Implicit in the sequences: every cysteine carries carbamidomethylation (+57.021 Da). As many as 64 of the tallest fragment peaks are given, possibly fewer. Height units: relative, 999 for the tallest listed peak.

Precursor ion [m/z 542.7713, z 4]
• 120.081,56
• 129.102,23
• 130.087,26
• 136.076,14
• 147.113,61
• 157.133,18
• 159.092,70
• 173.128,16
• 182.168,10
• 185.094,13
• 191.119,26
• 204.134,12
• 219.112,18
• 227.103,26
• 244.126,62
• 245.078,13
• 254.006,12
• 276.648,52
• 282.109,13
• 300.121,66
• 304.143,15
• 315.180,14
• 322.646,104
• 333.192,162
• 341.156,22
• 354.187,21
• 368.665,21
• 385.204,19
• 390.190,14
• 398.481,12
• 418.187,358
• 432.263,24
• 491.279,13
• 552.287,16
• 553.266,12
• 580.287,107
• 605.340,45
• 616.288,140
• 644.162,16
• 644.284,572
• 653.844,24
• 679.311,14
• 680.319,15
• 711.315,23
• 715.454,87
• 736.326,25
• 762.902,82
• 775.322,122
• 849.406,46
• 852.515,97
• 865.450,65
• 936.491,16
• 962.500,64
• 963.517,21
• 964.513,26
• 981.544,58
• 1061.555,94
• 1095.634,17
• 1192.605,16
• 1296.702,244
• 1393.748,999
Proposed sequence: M[+15.9949]RNPEMPSDIEHGILVWK
How sure: 99%
Monoisotopic mass: 2167.0554 Da
Precursor error: +0.3 ppm
Matched intensity: 81%
Bonds covered: 12 of 17
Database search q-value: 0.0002
Neutral mass: 2167.056 Da
Ions assigned: 147.11 [y1 +K] | 333.19 [y2 +W] | 432.26 [y3 +V] | 715.45 [y6 +GIL] | 852.52 [y7 +H] | 981.54 [y8 +E] | 491.28 [y8++] | 605.34 [y10++ +DI] | 1296.70 [y11 +S] | 1393.75 [y12 +P] | 762.90 [y13++ +M] | 304.14 [b2 +M[+15.9949]R] | 418.19 [b3 +N] | 644.28 [b5 +PE] | 322.65 [b5++] | 775.32 [b6 +M] | 129.10 [y1-H2O] | 130.09 [y1-NH3] | 315.18 [y2-H2O] | 964.51 [y8-NH3] | 354.19 [b3-CH4SO] | 580.29 [b5-CH4SO] | 390.19 [a3] | 616.29 [a5] | 185.09 [PS internal] | 227.10 [PE internal] | 282.11 [PSD-H2O internal] | 300.12 [PSD internal] | 679.31 [PSDIEH internal] | 159.09 [imm W]

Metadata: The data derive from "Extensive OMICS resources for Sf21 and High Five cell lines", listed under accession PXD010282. Organisms in this study: Spodoptera frugiperda and Trichoplusia ni. Experimental condition: strain: High Five; material: cells; extract: tryptic peptides, high pH reversed-phase prefractionated; method: MaxQuant Andromeda peak list, HCD FTMS. The enzyme used for digestion was trypsin. Multiply charged fragments may be listed at their singly charged m/z, since the data were charge-deconvoluted.